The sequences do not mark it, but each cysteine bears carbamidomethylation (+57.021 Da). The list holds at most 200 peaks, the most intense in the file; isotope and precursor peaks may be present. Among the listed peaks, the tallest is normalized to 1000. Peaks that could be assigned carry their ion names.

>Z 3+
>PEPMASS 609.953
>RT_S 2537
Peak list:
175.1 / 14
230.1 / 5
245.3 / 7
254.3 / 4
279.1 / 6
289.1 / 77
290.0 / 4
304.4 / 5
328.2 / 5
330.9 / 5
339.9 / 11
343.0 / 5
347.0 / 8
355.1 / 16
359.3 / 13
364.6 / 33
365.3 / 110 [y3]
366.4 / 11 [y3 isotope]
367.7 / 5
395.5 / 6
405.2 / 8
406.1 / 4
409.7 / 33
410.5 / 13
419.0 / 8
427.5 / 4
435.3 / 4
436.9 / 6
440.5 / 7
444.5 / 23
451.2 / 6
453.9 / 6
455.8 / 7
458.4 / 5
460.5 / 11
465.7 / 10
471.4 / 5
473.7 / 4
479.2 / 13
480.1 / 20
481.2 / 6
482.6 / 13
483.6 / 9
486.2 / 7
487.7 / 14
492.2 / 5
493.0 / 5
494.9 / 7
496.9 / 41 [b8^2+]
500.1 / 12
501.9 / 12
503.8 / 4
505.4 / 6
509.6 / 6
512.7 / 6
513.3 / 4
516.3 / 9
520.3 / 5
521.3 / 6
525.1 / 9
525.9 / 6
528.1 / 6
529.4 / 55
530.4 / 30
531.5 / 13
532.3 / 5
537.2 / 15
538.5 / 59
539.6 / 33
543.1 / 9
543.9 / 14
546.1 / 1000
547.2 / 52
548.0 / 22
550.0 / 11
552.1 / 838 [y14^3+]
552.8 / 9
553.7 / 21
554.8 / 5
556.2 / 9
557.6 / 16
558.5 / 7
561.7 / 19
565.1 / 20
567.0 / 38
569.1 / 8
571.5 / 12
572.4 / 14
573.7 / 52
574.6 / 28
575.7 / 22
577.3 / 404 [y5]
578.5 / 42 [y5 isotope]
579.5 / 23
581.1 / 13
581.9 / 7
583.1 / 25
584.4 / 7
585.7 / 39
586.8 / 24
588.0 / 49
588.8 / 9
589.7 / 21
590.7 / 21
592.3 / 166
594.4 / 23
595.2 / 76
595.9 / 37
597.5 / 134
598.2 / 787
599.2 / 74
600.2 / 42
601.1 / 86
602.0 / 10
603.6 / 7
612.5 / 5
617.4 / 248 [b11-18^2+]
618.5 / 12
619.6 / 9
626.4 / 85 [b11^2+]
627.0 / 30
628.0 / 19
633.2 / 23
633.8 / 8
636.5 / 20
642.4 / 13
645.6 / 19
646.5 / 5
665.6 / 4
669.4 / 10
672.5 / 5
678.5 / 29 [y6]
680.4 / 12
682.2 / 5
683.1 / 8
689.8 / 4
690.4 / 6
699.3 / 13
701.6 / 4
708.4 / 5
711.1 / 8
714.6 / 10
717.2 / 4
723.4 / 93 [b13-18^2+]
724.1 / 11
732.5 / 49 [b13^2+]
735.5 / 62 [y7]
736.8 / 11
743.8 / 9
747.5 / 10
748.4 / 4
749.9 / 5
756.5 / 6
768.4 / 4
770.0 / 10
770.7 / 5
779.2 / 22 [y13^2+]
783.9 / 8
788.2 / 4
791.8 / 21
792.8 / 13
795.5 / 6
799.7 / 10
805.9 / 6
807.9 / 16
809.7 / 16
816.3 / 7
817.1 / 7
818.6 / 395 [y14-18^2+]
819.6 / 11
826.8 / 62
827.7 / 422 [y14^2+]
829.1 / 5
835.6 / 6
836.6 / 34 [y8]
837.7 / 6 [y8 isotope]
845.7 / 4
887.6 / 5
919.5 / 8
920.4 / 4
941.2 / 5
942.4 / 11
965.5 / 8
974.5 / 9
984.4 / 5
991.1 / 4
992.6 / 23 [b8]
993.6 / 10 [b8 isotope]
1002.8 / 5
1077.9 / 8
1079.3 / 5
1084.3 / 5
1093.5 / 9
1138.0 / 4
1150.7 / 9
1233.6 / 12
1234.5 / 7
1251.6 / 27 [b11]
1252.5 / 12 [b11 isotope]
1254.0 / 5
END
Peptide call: SSPCIHYFTGTPDPSR[+6.0201], 99%
Formula: C73[13C]6H116N22O26S | Theoretical neutral mass: 1826.8353 Da | Protein: Secernin-1 (Scrn1, Q9CZC8) | Precursor neutral mass: 1826.837 Da | Residues whose order the peaks leave open: C4-F8, P12-D13, P14-R16

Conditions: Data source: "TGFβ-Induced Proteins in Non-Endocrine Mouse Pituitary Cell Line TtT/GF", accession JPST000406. The material is from Mus musculus. Experimental condition: strain: TtT/GF; material: cultured cells; silac mix: vehicle (light) and TGFβ (heavy); fraction: fraction 14. For digestion, trypsin was used. Spectrometer: LTQ Orbitrap. Fragment tolerance: 0.5 m/z.